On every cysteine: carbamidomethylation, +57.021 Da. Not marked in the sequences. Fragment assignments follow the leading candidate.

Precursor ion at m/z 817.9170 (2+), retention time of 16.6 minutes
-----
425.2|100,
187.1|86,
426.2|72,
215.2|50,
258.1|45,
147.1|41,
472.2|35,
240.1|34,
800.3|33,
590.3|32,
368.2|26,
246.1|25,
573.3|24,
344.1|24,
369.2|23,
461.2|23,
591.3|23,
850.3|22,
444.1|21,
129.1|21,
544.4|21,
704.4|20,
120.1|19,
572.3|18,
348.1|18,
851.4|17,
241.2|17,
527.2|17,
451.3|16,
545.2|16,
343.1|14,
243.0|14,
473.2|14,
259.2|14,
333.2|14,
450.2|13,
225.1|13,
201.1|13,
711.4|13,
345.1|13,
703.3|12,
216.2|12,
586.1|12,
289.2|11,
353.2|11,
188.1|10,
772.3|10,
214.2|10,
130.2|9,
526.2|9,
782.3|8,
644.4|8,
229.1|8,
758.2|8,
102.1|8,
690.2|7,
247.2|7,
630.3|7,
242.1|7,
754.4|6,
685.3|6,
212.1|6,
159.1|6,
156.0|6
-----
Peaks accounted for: y1 +K (147.1); y2 +V (246.1); y3 +S (333.2); y4 +Q (461.2); y5 +E (590.3); y6 +L (703.3); y7 +F (850.3); b2 +DV (215.2); b3 +E (344.1); b4 +Q (472.2); y1-H2O (129.1); y2-NH3 (229.1); y5-H2O (572.3); y6-H2O (685.3); a2 (187.1); a4 (444.1); y5-NH3 or y10-H2O²⁺ (573.3); F immonium (120.1); b4 isotope (473.2)
Peptide matches:
- DVEQIAEFLEQSVK | 99%
PTMs: none | Chemical formula: C72H115N17O26 | Monoisotopic mass: 1633.8199 Da | Precursor mass error: -0.3 ppm | Order taken from the database: D1-V2, I5-E7

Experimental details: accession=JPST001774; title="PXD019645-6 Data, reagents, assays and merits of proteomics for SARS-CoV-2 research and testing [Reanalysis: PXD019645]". Cell line lysates digested to peptides, analysed on an Orbitrap Fusion Lumos; includes stable isotope labelled and PRM assays; these runs are reprocessed search results. Protease for the digest: trypsin. Tandem mass spectra were obtained on Orbitrap Fusion Lumos. Expect fragment mass errors of up to 0.5 m/z.